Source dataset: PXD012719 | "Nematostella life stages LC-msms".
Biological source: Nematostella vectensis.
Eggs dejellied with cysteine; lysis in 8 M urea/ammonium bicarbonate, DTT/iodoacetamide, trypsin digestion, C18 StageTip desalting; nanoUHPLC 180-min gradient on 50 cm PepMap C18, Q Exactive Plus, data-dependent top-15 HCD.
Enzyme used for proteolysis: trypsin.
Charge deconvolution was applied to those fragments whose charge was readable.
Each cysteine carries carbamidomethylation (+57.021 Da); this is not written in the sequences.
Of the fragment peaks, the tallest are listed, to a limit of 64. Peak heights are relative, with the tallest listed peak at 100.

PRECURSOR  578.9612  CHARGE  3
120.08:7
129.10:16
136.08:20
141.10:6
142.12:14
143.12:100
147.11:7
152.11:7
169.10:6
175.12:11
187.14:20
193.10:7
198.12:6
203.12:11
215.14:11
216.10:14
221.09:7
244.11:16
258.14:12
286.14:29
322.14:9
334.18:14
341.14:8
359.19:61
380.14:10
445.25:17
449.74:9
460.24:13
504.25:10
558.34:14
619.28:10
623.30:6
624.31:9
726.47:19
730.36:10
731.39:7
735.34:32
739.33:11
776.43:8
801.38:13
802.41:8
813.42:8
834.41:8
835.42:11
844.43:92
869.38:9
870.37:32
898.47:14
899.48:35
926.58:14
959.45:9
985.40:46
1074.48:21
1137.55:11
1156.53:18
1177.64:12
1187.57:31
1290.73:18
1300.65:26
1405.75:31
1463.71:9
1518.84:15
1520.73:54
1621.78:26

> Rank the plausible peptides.
LTGYLLDDPKDNQSR - high

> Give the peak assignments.
y1 175.12; y4 504.25; y5 619.28; y7 844.43; y8 959.45; y9 1074.48; y10 1187.57; y11 1300.65; y12 1463.71; y13 1520.73; y14 1621.78; b2 215.14; a2 187.14; internal TGY 322.14; internal GYL 334.18; imm. Y 136.08

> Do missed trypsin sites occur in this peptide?
Missed after K10; count 1.